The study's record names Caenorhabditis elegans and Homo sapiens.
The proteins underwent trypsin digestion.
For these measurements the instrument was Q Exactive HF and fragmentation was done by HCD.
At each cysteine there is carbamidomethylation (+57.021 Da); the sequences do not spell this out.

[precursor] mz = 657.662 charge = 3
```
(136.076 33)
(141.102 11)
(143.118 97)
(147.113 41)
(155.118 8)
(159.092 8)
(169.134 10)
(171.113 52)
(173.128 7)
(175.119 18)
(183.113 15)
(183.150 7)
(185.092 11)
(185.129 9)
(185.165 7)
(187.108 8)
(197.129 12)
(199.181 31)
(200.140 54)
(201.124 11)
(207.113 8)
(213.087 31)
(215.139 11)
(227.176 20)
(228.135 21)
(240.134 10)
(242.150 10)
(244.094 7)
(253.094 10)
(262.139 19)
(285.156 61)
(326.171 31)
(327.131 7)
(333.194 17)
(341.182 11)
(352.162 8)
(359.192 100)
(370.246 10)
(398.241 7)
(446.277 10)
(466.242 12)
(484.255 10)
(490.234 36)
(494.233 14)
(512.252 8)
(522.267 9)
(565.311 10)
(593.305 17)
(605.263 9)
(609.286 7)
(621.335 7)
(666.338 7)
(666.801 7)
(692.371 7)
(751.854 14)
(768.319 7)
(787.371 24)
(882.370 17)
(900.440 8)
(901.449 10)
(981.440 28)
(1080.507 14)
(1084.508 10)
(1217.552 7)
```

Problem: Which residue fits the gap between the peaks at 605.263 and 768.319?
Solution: A gap of 163.056 fits tyrosine (Y), residue mass 163.063.

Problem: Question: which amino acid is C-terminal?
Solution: K = lysine.

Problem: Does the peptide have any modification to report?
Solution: The answer is no.

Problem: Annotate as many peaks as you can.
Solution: y1 at 147.113 | y2 at 262.139 | y3 at 359.192 | y4 at 490.234 | y5 at 605.263 | y6 at 768.319 | y7 at 882.370 | y8 at 981.440 | y9 at 1080.507 | y10 at 1217.552 | y10++ at 609.286 | y11++ at 666.801 | y13++ at 751.854 | y14++ at 787.371 | b2 at 171.113 | b3 at 285.156 | b4 at 398.241 | y3-H2O at 341.182 | a2 at 143.118 | a4 at 370.246 | internal PD-CO at 185.092 | internal IA at 185.129 | internal LN-CO at 200.140 | internal PD at 213.087 | internal LN at 228.135 | internal IAG at 242.150 | internal DH at 253.094 | internal DHV at 352.162 | imm(Y) at 136.076

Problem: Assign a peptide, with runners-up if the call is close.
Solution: GLNIAGLDHVVNYDMPDK 0.99

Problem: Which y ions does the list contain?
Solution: y1, y2, y3, y4, y5, y6, y7, y8, y9, y10, y11, y13 and y14.

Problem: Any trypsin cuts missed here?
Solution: Zero missed sites.